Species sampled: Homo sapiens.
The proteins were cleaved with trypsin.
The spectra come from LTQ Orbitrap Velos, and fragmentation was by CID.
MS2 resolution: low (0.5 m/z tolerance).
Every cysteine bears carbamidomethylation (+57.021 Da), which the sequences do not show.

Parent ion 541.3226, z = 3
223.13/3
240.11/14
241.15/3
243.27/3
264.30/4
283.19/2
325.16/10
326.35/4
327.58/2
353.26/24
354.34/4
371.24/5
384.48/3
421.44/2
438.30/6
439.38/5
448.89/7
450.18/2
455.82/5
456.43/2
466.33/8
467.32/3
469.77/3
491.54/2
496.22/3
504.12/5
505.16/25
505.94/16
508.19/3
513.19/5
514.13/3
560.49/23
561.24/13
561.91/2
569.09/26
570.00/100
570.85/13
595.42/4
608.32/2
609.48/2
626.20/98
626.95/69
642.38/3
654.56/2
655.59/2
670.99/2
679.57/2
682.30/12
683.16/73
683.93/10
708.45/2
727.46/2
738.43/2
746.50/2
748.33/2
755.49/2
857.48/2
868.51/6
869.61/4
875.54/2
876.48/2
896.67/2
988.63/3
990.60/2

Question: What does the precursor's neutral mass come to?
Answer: Applying (m/z − 1.00728) × 3 yields 1620.946 Da.

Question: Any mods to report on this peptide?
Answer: Yes. Reportable: a SILAC label on K9 and a SILAC label on K13.

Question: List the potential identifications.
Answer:
* EQIIELELK[+4.0251]EEIK[+4.0251] 0.99

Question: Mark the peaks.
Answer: 240.11 b2-H2O | 264.30 y2 | 353.26 b3-H2O | 354.34 b3-H2O M+1 | 371.24 b3 | 384.48 y6++ | 448.89 y7++ | 466.33 b4-H2O | 505.16 y8++ or y4-NH3 | 570.00 y9++ | 626.20 y10++ | 683.16 y11++

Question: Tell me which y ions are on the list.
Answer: y2, y6, y7, y9, y10 and y11.

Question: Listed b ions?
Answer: b3.